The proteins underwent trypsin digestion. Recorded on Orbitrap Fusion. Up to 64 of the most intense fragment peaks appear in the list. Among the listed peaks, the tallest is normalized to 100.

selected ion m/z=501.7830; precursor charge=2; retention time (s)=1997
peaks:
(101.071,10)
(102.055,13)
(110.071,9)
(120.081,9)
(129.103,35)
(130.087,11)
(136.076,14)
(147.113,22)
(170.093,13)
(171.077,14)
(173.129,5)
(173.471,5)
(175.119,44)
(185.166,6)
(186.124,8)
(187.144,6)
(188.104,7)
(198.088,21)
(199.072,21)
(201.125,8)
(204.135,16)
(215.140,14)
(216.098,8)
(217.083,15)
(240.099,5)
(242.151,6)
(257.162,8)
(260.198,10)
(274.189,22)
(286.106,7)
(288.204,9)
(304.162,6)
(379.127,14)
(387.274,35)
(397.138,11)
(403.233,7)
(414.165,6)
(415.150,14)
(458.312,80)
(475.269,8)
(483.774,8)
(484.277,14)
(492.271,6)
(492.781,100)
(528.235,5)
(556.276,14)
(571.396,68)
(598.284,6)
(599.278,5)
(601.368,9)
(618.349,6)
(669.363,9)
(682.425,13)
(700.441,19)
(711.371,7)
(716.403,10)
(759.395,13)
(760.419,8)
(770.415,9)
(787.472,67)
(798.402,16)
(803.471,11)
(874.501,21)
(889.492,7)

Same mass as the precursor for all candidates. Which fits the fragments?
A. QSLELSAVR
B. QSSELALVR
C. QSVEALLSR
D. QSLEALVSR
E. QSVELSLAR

The answer is B.

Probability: 99%
Peaks accounted for: 101.07 is a1; 102.06 is immonium E; 175.12 is y1; 188.10 is a2; 198.09 is b2-18; 199.07 is b2-17; 216.10 is b2; 217.08 is int. SE; 257.16 is y2-17; 274.19 is y2; 286.11 is b3-17; 387.27 is y3; 414.17 is b4-18; 415.15 is b4-17; 458.31 is y4; 492.78 is precursor-18^2; 528.24 is b5-17; 571.40 is y5; 598.28 is b6-18; 682.43 is y6-18; 700.44 is y6; 711.37 is b7-18; 787.47 is y7; 874.50 is y8